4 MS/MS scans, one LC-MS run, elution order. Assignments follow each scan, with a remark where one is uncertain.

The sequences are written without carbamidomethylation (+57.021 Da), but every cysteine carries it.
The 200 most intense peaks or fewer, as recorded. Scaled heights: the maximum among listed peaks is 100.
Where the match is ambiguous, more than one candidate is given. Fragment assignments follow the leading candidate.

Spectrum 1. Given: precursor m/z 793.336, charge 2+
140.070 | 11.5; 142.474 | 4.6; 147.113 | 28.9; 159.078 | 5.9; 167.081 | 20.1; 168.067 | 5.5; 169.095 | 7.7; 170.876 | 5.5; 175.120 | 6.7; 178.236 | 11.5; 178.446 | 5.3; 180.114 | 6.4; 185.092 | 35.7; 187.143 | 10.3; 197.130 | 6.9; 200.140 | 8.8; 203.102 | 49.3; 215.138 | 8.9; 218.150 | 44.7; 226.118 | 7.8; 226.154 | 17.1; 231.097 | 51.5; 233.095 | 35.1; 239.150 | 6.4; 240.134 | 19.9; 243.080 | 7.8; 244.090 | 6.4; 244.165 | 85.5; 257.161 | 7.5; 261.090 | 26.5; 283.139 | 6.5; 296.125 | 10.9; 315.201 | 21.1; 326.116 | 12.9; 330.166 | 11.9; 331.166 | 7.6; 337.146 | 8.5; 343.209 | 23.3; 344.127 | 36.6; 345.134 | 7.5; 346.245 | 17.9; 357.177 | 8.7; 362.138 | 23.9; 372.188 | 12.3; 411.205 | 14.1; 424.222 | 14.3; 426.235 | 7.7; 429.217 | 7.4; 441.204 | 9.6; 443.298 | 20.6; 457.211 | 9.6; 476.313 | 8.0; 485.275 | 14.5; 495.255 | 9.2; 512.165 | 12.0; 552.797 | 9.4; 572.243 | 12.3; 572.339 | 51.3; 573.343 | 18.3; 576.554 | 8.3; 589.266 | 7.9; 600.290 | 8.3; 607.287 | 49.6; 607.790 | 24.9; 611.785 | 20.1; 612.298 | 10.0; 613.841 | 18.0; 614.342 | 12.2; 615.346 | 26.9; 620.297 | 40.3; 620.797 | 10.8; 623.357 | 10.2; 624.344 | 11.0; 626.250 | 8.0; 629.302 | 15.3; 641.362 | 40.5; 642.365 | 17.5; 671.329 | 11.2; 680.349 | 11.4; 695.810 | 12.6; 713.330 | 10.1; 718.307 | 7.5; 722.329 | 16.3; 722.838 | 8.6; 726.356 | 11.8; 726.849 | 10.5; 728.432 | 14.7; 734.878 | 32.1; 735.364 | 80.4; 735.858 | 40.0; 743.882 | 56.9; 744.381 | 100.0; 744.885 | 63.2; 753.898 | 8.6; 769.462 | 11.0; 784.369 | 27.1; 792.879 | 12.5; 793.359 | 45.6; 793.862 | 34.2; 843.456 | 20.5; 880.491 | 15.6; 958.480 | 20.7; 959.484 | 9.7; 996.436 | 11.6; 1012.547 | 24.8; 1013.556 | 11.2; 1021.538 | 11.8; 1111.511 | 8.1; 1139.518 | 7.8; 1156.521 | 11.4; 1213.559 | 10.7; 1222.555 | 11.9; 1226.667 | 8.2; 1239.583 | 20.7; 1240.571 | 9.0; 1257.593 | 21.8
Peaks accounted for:
* 147.113 = y1 +K
* 244.165 = y2 +P
* 315.201 = y3 +A
* 443.298 = y4 +K
* 615.346 = y6 +GD
* 728.432 = y7 +L
* 843.456 = y8 +D
* 958.480 = y9 +D
* 231.097 = b2 +TE
* 226.154 = y2-H2O
* 1257.593 = y12-H3PO4
* 629.302 = y12-H3PO4++
* 203.102 = a2
* 372.188 = internal GDKA
* 959.484 = y9 M+1
Peptide call: TET[Phospho]SEDDLGDKAPK [low, 50%]; alternatively TETS[Phospho]EDDLGDKAPK [low, 45%]

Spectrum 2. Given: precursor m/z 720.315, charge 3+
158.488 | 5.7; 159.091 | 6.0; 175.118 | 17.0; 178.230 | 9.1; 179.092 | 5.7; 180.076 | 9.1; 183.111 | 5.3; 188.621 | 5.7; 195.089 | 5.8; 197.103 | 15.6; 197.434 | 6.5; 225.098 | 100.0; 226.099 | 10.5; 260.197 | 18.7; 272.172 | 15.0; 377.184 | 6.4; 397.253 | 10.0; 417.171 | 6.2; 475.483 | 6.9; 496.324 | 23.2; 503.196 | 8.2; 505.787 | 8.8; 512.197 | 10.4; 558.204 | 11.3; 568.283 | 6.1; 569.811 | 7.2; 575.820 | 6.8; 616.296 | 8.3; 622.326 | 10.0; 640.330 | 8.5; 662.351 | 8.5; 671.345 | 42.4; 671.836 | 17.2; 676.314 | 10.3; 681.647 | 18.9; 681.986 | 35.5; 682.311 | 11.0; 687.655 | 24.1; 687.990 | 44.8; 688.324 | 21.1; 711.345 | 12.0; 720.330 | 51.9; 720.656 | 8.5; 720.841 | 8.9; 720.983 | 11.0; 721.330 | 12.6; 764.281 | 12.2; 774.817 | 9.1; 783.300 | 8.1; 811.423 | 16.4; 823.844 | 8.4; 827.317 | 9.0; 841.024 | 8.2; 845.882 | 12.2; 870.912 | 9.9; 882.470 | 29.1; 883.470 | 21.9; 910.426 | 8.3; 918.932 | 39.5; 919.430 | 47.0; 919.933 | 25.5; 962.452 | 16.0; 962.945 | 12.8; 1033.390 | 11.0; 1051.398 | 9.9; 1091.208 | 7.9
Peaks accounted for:
* 260.197 = y2 +LK
* 397.253 = y3 +H
* 496.324 = y4 +V
* 811.423 = y7 +EAD
* 882.470 = y8 +A
* 505.787 = y9++ +K
* 225.098 = b2 +HS
* 575.820 = y11-H3PO4++
* 616.296 = y11-NH3++
* 640.330 = y12-H3PO4++
* 918.932 = y17-H3PO4++
* 962.452 = y18-H3PO4++
* 764.281 = b7-H2O
* 1051.398 = b10-H3PO4
* 197.103 = a2
* 687.655 = precursor-H3PO4+++
* 558.204 = internal PTEDD
* 226.099 = b2 M+1
* 687.990 = precursor-H3PO4+++ M+1
* 688.324 = precursor-H3PO4+++ M+2
* 883.470 = y8 M+1
* 919.430 = y17-H3PO4++ M+1
* 919.933 = y17-H3PO4++ M+2
* 962.945 = y18-H3PO4++ M+1
Peptide call: HSPTEDDES[Phospho]AKAEADVHLK [medium, 75%]; alternatively HSPT[Phospho]EDDESAKAEADVHLK [very low, 25%]

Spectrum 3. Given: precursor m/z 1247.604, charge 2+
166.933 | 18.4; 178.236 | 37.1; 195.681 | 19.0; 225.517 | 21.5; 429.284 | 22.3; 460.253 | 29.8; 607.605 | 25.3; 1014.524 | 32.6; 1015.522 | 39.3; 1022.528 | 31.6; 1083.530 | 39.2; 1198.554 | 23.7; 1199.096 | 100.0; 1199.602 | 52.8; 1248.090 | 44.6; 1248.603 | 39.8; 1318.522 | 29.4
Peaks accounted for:
* 460.253 = y4
* 1014.524 = y10
* 1022.528 = b10
* 1083.530 = y11-H3PO4
* 1015.522 = y10 M+1
Peptide call: AKTDHGAEIVYKS[Phospho]PVVSGDTSPR [low, 55%]; alternatively anything else [low, 45%]

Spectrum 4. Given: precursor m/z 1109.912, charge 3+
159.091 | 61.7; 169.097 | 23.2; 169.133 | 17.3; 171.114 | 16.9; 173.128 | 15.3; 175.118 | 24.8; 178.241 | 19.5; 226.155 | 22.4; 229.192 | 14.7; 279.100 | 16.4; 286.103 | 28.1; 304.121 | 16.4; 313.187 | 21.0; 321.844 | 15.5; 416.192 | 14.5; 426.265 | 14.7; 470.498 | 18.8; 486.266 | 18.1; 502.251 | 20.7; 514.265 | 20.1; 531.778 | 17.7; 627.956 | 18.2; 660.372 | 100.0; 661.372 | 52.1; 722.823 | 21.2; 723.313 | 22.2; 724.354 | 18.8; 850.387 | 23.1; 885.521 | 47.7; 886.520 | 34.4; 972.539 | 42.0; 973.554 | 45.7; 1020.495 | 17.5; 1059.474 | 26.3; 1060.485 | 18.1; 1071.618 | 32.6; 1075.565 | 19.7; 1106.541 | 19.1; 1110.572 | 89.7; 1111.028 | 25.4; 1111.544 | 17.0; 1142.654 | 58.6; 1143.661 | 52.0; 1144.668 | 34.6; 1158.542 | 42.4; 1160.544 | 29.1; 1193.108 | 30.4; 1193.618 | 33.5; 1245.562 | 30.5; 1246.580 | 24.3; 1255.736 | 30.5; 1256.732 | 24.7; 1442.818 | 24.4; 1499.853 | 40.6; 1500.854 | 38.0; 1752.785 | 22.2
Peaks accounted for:
* 660.372 = y6
* 885.521 = y8 +PK
* 972.539 = y9 +S
* 1071.618 = y10 +V
* 1142.654 = y11 +A
* 1255.736 = y12 +I
* 1059.474 = b10
* 1158.542 = b11 +V
* 1245.562 = b12 +S
* 722.823 = b14-NH3++
* 850.387 = b17-NH3++
* 171.114 = internal AV
* 226.155 = internal PK
* 313.187 = internal SPK
* 514.265 = internal PGPYV
* 159.091 = imm. W
* 661.372 = y6 M+1
* 886.520 = y8 M+1
* 1060.485 = b10 M+1
* 1143.661 = y11 M+1
* 1144.668 = y11 M+2
* 1256.732 = y12 M+1
Peptide call: GSNMFNHLSAVSESIAALGWIAVSPKPGPYVK [fairly high, 90%]
Matched intensity: 49%
Bond coverage: 9 of 31

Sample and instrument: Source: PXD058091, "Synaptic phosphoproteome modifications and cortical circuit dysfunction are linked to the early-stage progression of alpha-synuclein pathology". Sample: Mus musculus. Conditions of this sample: strain: C57; material: sensorimotor cortex homogenate; treatment: alpha-synuclein preformed fibrils; time: 3 months post-injection; extract: phosphopeptide enrichment (PolyMAC). The peptides come from proteins digested with trypsin. For these measurements the instrument was Orbitrap Fusion Lumos and fragmentation was done by HCD.